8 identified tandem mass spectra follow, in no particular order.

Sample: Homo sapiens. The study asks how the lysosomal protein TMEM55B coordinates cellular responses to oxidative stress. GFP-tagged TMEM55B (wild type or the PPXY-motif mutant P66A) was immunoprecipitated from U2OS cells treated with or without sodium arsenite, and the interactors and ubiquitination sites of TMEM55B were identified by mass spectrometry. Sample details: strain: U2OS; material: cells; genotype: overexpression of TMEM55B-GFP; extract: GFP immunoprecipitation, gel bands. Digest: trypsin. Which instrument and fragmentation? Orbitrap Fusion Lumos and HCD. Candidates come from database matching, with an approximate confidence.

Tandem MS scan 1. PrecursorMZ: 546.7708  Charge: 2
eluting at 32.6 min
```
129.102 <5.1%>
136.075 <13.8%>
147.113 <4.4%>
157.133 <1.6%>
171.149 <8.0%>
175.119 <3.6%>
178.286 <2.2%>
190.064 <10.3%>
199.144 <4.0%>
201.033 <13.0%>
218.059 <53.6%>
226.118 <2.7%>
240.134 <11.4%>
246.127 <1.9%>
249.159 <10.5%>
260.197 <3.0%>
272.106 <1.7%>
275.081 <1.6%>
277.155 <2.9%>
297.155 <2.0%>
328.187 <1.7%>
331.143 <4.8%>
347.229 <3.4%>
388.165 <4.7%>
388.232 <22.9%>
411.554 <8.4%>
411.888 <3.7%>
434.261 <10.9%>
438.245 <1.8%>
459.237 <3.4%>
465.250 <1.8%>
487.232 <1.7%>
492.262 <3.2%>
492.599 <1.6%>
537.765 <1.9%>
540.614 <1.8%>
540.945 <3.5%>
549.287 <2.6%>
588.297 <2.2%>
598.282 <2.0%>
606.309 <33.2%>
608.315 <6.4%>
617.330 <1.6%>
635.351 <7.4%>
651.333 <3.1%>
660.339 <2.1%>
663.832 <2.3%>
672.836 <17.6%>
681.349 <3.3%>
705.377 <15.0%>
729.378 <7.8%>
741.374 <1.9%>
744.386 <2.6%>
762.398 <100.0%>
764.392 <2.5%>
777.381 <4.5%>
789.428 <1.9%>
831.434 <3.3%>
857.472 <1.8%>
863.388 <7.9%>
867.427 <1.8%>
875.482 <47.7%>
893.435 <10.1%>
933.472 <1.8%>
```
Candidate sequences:
1) GC[+57.0215]IGVGDSSLK (99%)
Mods: carbamidomethylation on C2
Matched intensity: 59%
Bond coverage: 9 of 10
Protein's organism: Homo sapiens
Fragment assignments: y1-H2O 129.102; y1 147.113; a2 190.064; b2 218.059; y2 260.197; b3 331.143; y3 347.229; b4 388.165; y4 434.261; y9++ 438.245; a5 459.237; b5 487.232; prec-H2O++ 537.765; y5 549.287; y6-H2O 588.297; y6 606.309; y7 705.377; y8-H2O 744.386; y8 762.398; y9-H2O 857.472; y9 875.482

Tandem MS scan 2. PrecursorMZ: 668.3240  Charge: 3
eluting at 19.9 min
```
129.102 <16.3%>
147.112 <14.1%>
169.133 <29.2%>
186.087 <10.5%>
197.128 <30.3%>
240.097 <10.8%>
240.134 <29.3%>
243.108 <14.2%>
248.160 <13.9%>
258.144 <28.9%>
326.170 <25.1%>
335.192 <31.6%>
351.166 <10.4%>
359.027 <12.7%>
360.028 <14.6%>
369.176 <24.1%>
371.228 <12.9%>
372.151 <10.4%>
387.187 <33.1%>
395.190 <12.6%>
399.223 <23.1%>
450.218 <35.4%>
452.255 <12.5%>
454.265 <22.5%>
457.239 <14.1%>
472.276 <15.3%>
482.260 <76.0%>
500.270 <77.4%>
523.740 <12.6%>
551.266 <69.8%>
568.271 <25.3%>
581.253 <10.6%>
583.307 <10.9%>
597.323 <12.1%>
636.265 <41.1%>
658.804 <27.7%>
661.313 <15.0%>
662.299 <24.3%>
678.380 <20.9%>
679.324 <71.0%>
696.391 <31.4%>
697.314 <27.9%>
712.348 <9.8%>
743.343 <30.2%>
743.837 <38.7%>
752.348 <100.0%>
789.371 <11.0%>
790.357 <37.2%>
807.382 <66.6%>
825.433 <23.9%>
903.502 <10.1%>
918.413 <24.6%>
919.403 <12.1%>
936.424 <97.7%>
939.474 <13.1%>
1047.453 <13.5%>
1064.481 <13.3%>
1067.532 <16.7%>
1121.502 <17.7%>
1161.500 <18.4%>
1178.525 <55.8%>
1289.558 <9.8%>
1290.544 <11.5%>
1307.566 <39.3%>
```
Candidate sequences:
1) EKEIPVEGGQEQQTDSTK (99%)
Mods: none
Matched intensity: 86%
Bond coverage: 16 of 17
Protein's organism: Homo sapiens
Fragment assignments: y1-H2O 129.102; y1 147.112; internal-PV-CO 169.133; internal-GQ 186.087; internal-PV 197.128; b2-H2O 240.134; internal-GGQ 243.108; y2 248.160; b2 258.144; internal-PVE 326.170; y3 335.192; b3-H2O 369.176; internal-KEI 371.228; internal-EGGQ 372.151; b3 387.187; y7-H2O++ 395.190; y4 450.218; a4 472.276; b4-H2O 482.260; b4 500.270; y9-H2O++ 523.740; y5 551.266; internal-PVEGGQ 568.271; y11-NH3++ 581.253; b5 597.323; y6-H2O 661.313; y6-NH3 662.299; b6-H2O 678.380; y6 679.324; b6 696.391; y14-H2O++ 743.343; y14-NH3++ 743.837; y14++ 752.348; y7-H2O 789.371; y7-NH3 790.357; y7 807.382; b7 825.433; y8-H2O 918.413; y8-NH3 919.403; y8 936.424; b9 939.474; y9-NH3 1047.453; y9 1064.481; b10 1067.532; y10 1121.502; y11-NH3 1161.500; y11 1178.525; y12-H2O 1289.558; y12-NH3 1290.544; y12 1307.566

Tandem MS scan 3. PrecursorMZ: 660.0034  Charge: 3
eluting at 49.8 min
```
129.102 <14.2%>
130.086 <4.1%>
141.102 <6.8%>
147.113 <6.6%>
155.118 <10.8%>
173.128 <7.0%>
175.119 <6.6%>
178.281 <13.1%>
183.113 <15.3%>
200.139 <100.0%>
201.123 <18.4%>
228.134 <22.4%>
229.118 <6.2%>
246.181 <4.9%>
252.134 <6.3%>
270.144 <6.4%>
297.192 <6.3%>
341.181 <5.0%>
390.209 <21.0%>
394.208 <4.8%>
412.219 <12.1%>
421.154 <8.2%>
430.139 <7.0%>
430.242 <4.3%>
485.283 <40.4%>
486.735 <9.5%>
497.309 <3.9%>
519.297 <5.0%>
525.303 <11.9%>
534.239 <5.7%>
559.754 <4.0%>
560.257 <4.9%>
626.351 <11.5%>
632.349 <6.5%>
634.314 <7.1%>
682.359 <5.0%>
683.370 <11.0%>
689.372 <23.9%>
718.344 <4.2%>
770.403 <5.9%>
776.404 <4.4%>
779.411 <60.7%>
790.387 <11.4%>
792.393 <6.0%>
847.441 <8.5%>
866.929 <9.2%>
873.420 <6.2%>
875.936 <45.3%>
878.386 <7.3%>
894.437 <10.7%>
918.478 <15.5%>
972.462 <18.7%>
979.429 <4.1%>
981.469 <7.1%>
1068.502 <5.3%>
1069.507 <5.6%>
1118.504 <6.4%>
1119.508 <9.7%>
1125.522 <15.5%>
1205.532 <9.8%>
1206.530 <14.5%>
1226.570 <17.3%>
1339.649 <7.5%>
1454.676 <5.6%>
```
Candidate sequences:
1) NLPAKDITGSSDPYC[+57.0215]IVK (99%)
Mods: carbamidomethylation on C15
Matched intensity: 56%
Bond coverage: 13 of 17
Fragment assignments: y1-H2O 129.102; y1-NH3 130.086; y1 147.113; a2 200.139; internal-DI-CO 201.123; b2 228.134; internal-DI 229.118; y2 246.181; a3 297.192; y6++ 390.209; internal-PAKD 412.219; internal-PYC[+57.0215] 421.154; y4 519.297; internal-PAKDI 525.303; internal-PYC[+57.0215]I 534.239; internal-PAKDIT 626.351; y5 682.359; y6 779.411; y16++ 875.936; y7 894.437; y8 981.469; y9 1068.502; y9 iso1 1069.507; y10 1125.522; y11 1226.570; y12 1339.649; y13 1454.676

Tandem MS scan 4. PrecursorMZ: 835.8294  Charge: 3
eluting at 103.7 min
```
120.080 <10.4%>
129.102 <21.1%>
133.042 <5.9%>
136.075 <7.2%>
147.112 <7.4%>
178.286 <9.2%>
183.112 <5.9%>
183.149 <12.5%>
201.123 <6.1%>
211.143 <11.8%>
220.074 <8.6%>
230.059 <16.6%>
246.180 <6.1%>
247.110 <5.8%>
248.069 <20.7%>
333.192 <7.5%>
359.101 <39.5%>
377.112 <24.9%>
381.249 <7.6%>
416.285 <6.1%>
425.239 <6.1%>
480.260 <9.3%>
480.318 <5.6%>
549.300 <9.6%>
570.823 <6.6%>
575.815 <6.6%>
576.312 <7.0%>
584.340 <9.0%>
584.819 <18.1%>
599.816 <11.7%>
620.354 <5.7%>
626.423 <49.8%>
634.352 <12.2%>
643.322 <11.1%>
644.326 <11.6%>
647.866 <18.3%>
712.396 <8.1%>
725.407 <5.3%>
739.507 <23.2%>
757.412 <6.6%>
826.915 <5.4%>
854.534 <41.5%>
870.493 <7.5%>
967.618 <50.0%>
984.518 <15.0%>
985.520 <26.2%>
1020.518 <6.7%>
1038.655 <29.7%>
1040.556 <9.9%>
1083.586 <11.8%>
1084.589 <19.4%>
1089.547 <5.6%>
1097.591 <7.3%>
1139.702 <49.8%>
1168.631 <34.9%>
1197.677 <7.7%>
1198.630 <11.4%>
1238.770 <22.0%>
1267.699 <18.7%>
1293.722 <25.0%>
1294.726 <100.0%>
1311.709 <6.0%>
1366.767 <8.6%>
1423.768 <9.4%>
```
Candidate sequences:
1) KVGEAVQNTLGAVVTAIDIPLGLVK (99%)
Mods: none
Matched intensity: 48%
Bond coverage: 14 of 24
Protein's organism: Homo sapiens
Fragment assignments: y1-H2O 129.102; y1 147.112; internal-VT-H2O 183.112; internal-VT 201.123; b2-NH3 211.143; y2 246.180; internal-IPLG 381.249; y4 416.285; internal-PLGLV 480.318; b11++ 549.300; b12-H2O++ 575.815; b12-H2O++ iso1 576.312; b6 584.340; b12++ 584.819; y6 626.423; b13++ 634.352; b7 712.396; b15-H2O++ 725.407; y7 739.507; y8 854.534; y9 967.618; y10 1038.655; b11 1097.591; y11 1139.702; b12 1168.631; y12 1238.770; b13 1267.699; b14 1366.767

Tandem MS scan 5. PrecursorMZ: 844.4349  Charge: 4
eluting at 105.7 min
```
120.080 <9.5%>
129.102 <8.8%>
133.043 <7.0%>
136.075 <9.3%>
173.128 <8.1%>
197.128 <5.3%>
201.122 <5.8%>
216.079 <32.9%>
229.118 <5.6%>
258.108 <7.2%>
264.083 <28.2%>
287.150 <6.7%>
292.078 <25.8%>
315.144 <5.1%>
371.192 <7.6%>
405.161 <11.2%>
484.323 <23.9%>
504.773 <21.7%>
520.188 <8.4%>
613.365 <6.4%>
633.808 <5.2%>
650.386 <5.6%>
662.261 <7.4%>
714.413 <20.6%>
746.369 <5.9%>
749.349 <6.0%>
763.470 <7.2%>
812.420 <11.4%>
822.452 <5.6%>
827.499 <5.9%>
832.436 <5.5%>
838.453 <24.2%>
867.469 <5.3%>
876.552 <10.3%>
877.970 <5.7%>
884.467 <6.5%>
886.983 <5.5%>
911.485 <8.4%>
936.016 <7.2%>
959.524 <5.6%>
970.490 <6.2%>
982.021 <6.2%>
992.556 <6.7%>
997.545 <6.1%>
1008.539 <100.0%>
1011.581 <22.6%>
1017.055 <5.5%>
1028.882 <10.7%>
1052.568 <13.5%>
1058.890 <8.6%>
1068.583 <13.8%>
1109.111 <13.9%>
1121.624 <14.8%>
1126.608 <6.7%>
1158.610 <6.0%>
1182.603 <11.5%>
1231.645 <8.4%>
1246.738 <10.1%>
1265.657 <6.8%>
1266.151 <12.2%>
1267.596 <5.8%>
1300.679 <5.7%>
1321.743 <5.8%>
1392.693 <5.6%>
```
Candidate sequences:
1) C[+57.0215]MLDAALATLNTHGKENVNSLLPVFEEFLK (90%)
Mods: carbamidomethylation on C1
Matched intensity: 42%
Bond coverage: 11 of 29
Protein's organism: Homo sapiens
Fragment assignments: immonium F 120.080; y1-H2O 129.102; a1 133.043; internal-DAA 258.108; a2 264.083; b2 292.078; internal-LDAA 371.192; b3 405.161; y8++ 504.773; b4 520.188; b6 662.261; internal-PVFEEF 749.349; y6 812.420; y23+++ 867.469; y7 911.485; y17++ 982.021; y8 1008.539; y9 1121.624; y23++ 1300.679; y11 1321.743

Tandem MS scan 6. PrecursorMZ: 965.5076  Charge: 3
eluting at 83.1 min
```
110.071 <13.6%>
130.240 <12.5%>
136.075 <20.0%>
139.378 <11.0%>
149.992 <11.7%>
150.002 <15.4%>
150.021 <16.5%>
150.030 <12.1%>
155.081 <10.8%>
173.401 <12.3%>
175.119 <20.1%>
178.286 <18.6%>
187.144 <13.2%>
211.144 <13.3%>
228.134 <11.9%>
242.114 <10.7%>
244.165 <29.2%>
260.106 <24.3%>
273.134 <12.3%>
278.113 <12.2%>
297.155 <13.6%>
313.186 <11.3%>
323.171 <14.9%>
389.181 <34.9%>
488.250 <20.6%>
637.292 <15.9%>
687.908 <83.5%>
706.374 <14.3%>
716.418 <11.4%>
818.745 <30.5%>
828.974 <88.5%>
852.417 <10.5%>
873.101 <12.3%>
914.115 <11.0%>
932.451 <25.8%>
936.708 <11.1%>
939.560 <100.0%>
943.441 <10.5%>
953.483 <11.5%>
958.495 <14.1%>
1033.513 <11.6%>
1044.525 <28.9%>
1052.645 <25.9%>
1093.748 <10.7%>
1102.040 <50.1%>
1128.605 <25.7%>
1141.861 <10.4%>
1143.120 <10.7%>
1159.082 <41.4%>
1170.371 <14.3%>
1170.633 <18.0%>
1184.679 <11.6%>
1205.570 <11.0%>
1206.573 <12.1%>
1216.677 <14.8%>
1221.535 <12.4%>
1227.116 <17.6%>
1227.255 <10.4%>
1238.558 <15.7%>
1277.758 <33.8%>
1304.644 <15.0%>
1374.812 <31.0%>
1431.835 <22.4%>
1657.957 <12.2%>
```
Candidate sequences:
1) EQEPAQLNGAAEPGAGPPQLPEALLLQR (90%)
Mods: none
Matched intensity: 38%
Bond coverage: 8 of 27
Protein's organism: Homo sapiens
Fragment assignments: y1 175.119; internal-PAQ 297.155; internal-AQL 313.186; internal-PPQ 323.171; y12++ 687.908; y13++ 716.418; y16++ 828.974; y8 939.560; y9 1052.645; y23++ 1170.633; b12-NH3 1221.535; b12 1238.558; y11 1277.758; y12 1374.812; y13 1431.835

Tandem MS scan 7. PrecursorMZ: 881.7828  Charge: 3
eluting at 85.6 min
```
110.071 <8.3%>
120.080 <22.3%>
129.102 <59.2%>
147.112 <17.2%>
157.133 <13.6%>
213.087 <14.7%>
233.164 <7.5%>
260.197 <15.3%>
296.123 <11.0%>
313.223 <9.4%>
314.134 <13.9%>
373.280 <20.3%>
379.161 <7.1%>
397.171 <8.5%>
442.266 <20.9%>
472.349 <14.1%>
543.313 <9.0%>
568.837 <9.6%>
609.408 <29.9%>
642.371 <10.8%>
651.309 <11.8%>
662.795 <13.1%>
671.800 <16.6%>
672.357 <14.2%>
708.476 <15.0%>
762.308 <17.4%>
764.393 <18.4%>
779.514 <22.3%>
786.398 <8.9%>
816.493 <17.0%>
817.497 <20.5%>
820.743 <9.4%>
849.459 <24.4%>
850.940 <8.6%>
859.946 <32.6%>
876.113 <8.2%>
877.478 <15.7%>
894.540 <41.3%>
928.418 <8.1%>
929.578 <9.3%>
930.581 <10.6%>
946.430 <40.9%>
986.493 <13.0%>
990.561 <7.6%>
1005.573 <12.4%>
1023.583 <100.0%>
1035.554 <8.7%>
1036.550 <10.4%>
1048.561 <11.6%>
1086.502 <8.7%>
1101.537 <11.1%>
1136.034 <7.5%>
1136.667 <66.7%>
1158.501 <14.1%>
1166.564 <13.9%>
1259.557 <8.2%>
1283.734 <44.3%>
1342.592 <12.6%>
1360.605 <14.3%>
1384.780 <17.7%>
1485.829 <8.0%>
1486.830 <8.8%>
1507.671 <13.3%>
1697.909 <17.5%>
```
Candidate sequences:
1) ALKETEGGC[+57.0215]PDTTFIEDAVHVLLK (99%)
Mods: carbamidomethylation on C9
Matched intensity: 77%
Bond coverage: 19 of 23
Protein's organism: Homo sapiens
Fragment assignments: immonium H 110.071; immonium F 120.080; y1-H2O 129.102; y1 147.112; a2 157.133; internal-PD 213.087; y2 260.197; internal-PDT-H2O 296.123; b3 313.223; internal-PDT 314.134; y3 373.280; b4 442.266; y4 472.349; b5 543.313; y10++ 568.837; y5 609.408; y11++ 642.371; b13-H2O++ 671.800; b6 672.357; y6 708.476; y7 779.514; b8 786.398; y15++ 849.459; prec-NH3+++ 876.113; y8 894.540; b9-H2O 928.418; b9 946.430; y18++ 986.493; y9-H2O 1005.573; y9 1023.583; b20++ 1086.502; y20++ 1101.537; b21++ 1136.034; y10 1136.667; b11 1158.501; b12 1259.557; y11 1283.734; b13-H2O 1342.592; b13 1360.605; y12 1384.780; y13 1485.829; y13 iso1 1486.830; b14 1507.671; y15 1697.909

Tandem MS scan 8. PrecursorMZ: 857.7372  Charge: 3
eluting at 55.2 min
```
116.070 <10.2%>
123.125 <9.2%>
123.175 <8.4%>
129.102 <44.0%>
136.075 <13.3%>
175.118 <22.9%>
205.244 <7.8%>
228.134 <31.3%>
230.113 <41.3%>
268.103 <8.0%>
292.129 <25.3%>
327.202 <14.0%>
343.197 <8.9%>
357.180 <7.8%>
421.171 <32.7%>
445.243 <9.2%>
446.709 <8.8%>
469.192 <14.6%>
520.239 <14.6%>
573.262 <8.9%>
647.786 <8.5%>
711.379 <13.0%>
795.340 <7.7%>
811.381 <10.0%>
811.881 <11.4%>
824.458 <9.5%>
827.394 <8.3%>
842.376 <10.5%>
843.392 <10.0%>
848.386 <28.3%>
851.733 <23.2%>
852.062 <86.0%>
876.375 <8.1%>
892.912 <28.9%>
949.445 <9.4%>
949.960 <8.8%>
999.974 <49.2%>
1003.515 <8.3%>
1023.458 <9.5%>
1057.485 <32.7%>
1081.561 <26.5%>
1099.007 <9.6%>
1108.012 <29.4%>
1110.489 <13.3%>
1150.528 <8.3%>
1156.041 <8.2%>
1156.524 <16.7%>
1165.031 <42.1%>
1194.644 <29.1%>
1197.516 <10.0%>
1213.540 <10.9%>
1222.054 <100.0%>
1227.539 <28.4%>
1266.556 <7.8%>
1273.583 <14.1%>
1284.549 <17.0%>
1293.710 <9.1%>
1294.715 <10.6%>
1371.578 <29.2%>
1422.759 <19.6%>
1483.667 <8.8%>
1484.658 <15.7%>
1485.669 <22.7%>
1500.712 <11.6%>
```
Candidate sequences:
1) KNNTDTLYEVVC[+57.0215]LESESERER (99%)
Mods: carbamidomethylation on C12
Matched intensity: 43%
Bond coverage: 11 of 20
Protein's organism: Homo sapiens
Fragment assignments: immonium Y 136.075; y1 175.118; y7++ 446.709; b5 573.262; y10++ 647.786; y13++ 811.381; y13++ iso1 811.881; prec-H2O+++ 851.733; prec-NH3+++ 852.062; y14++ 892.912; y15++ 949.445; y16++ 999.974; y17++ 1057.485; y18-H2O++ 1099.007; y18++ 1108.012; y19-NH3++ 1156.524; y19++ 1165.031; y20-NH3++ 1213.540; y20++ 1222.054